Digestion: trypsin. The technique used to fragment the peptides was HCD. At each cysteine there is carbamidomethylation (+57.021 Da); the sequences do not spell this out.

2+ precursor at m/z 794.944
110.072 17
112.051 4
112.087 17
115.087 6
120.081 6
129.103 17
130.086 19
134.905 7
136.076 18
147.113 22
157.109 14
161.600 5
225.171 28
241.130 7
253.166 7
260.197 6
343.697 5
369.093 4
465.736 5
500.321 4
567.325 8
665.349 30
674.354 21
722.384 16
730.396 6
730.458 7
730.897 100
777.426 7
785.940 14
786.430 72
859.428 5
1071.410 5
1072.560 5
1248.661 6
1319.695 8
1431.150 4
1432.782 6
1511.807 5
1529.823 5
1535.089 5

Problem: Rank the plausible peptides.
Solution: RLAPEYEAAATRLK
P(correct): 99%
Close rivals: none close

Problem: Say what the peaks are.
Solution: immonium R-NH3 = 112.087; y1-H2O = 129.103; y1-NH3 = 130.086; immonium Y = 136.076; y1 = 147.113; b2-NH3 = 253.166; y2 = 260.197; b8(2+) = 465.736; y4-NH3 = 500.321; b5 = 567.325; b12(2+) = 665.349; b6 = 730.396; y7 = 730.458; precursor-H2O(2+) = 785.940; precursor-NH3(2+) = 786.430; b7 = 859.428; y11 = 1248.661; y12 = 1319.695; y13 = 1432.782